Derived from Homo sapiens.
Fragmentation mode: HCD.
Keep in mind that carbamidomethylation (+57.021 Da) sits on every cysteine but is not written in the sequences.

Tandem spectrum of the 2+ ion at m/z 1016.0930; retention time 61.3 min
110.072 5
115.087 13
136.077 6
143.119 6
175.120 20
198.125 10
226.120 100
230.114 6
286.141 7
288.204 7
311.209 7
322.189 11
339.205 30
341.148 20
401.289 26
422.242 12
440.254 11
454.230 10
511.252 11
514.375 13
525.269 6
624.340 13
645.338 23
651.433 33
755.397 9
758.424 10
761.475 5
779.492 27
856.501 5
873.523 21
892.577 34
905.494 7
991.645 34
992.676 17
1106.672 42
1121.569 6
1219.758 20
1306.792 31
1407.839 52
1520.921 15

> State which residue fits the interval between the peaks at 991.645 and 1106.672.
Spacing 115.027 -> aspartate (D), residue mass 115.027.

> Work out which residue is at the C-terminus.
R (arginine).

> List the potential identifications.
AVDPQITSLDVLQHILIR (confidence 0.99)

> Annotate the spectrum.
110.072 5 immonium H
115.087 13 unknown
136.077 6 unknown
143.119 6 a2
175.120 20 y1
198.125 10 int PQ-CO
226.120 100 int PQ
230.114 6 unknown
286.141 7 b3
288.204 7 y2
311.209 7 unknown
322.189 11 unknown
339.205 30 int PQI
341.148 20 int DPQ
401.289 26 y3
422.242 12 unknown
440.254 11 int PQIT
454.230 10 int DPQI
511.252 11 b5
514.375 13 y4
525.269 6 unknown
624.340 13 b6
645.338 23 unknown
651.433 33 y5
755.397 9 unknown
758.424 10 unknown
761.475 5 unknown
779.492 27 y6
856.501 5 unknown
873.523 21 y15^2+
892.577 34 y7
905.494 7 unknown
991.645 34 y8
992.676 17 unknown
1106.672 42 y9
1121.569 6 unknown
1219.758 20 y10
1306.792 31 y11
1407.839 52 y12
1520.921 15 y13

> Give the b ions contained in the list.
b3, b5 and b6.

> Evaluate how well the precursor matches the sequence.
Calculated m/z 1016.0835 implies an error of +9.4 ppm.